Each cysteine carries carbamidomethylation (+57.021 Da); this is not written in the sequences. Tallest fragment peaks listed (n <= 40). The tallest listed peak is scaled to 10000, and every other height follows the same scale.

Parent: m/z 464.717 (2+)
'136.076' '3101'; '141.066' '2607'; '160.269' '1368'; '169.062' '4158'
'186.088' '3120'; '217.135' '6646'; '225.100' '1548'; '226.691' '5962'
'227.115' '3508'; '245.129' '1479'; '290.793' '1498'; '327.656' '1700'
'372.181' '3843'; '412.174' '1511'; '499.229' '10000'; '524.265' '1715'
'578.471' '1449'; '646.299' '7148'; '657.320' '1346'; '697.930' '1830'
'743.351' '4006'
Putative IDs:
1) ANPFGGASHA 0.90
Formula: C40H57N13O13; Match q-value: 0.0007; Taxon: Homo sapiens; Observed mass: 927.419 Da
Interpreted peaks: 499.229 is y6 | 646.299 is y7 | 217.135 is int. PF-CO | 169.062 is b2-NH3 | 743.351 is y8 | 372.181 is y8++ | 227.115 is y2 | 186.088 is b2 | 225.100 is int. SH | 245.129 is int. PF

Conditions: Organism(s): Homo sapiens. Biotinylated G4-containing core promoter DNA on streptavidin beads incubated with HEK293T nuclear extract ± TMPyP4; on-bead two-step trypsin digestion in urea, C18 StageTip desalting; EASY-nLC Hypersil GOLD C18, 3 h gradient, Orbitrap Exploris 480 with FAIMS Pro. Recorded for this sample: strain: HEK293T; material: nuclear extract; extract: pull-down with biotinylated G4-containing core promoter DNA; treatment: vehicle (DMSO). The protease used was trypsin. Spectra from Orbitrap Exploris 480, fragmentation method HCD.